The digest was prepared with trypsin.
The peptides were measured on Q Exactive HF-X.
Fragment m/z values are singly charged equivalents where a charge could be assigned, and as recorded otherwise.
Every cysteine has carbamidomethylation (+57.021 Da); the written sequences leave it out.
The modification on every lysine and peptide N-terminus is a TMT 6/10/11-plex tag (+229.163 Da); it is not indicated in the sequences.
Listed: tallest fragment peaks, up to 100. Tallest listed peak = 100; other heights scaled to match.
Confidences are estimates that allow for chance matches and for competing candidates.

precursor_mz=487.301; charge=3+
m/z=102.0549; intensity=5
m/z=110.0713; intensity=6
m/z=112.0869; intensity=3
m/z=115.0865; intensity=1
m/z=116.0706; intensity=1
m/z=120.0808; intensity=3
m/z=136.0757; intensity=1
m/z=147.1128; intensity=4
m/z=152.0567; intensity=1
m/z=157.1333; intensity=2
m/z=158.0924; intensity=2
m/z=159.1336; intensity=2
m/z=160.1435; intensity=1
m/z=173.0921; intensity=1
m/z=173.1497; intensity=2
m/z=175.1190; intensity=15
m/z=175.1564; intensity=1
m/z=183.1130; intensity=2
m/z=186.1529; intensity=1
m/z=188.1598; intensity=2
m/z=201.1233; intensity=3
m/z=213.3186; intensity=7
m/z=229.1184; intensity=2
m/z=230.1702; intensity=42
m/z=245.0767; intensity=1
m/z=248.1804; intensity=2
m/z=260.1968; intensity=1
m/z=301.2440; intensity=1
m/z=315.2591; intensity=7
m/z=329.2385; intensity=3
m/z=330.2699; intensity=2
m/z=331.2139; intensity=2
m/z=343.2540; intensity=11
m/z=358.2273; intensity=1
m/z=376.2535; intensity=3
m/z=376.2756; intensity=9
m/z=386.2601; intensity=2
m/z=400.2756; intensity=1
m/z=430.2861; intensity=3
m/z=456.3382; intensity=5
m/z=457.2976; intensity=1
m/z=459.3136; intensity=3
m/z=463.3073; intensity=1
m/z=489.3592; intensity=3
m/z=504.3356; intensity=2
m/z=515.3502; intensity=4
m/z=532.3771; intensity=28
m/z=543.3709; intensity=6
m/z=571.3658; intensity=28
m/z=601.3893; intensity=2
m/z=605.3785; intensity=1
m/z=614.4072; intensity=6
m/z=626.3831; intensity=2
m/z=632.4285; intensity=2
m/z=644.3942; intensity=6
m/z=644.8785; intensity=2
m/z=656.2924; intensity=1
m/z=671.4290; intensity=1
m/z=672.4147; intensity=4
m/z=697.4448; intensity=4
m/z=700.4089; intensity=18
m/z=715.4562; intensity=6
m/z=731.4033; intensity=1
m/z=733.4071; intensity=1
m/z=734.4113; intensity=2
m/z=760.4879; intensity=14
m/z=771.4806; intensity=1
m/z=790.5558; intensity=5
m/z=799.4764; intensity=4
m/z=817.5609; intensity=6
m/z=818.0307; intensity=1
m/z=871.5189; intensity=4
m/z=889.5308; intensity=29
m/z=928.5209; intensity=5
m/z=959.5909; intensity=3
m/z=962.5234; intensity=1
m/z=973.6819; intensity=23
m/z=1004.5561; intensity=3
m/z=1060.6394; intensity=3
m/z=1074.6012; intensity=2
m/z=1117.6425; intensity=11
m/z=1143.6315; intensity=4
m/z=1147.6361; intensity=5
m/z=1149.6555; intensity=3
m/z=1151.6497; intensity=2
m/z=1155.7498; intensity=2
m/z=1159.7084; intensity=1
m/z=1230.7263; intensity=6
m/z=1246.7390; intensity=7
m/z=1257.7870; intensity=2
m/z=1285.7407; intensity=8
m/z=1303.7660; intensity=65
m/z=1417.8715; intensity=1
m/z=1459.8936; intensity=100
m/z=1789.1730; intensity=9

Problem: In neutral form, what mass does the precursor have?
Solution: Using (m/z − 1.00728) × 3, the mass is 1458.881 Da.

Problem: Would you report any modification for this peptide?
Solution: No, nothing to report.

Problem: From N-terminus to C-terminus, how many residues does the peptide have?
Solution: Number of residues: 8.

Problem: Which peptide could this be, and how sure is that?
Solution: ILDEVEKR, 99%

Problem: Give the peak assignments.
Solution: 1459.8936 p, 230.1702 whole tag, 889.5308 y(5), 532.3771 y(2), 571.3658 b(3), 700.4089 b(4), 175.1190 y(1), 760.4879 y(4), 1117.6425 y(7), 343.2540 b(1), 315.2591 a(1), 644.3942 y(3)-NH3, 543.3709 a(3), 456.3382 b(2), 928.5209 b(6), 102.0549 E immonium, 871.5189 y(5)-H2O, 515.3502 y(2)-NH3, 672.4147 a(4), 799.4764 b(5), 1004.5561 y(6), 112.0869 R-NH3 immonium, 158.0924 y(1)-NH3, 331.2139 y(3)^2, 771.4806 a(5)

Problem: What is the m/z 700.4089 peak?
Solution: The ion b(4) gives the peak at m/z 700.4089; it corresponds to the first 4 residues (ILDE), charge 1+.

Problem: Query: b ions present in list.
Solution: b1, b2, b3, b4, b5 and b6.

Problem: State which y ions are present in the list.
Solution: y1, y2, y3, y4, y5, y6 and y7.